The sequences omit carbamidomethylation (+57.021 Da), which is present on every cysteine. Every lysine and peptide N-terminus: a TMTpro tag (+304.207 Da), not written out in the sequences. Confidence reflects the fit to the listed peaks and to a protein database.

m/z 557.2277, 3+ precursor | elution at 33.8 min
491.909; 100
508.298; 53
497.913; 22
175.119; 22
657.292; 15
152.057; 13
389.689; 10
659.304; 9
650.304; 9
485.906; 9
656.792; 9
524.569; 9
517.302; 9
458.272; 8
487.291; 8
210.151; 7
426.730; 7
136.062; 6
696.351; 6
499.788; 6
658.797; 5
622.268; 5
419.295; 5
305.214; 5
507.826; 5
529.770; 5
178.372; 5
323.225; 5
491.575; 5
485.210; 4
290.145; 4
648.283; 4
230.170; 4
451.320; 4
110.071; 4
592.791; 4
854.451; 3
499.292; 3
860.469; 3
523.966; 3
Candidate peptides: {"EFDRHS(ph)GS(ph)DR": "90%"}
Modified residues: phosphorylation on S6 and phosphorylation on S8; Precursor mass error: -0.4 ppm; Matched intensity: 14%; Bond coverage: 4 of 9; From protein: SERPINE1 mRNA-binding protein 1 (Serbp1, Q9CY58); Position in protein: 192-201; Protein's organism: Mus musculus; Observed mass: 1668.661 Da
Fragment assignments:
y1 175.12
y2 290.15
b3 696.35
b4^2 426.73
b6-H3PO4^2 529.77
precursor-H3PO4^3 524.57
imm(H) 110.07
cleaved tag 305.21

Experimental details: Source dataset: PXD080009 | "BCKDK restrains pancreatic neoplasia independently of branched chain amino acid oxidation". Species sampled: Mus musculus. Mouse pancreas tissue from a KRAS G12D PanIN model was analysed to study the role of BCKDK and BCKDH complex loss in pancreatic neoplasia. Phosphopeptides were enriched and quantified with TMT 16-plex labelling. Sample conditions: material: pancreas tissue; extract: phosphopeptide enrichment (Fe-NTA). The digestion used trypsin. Acquisition: HCD on Orbitrap Fusion Lumos.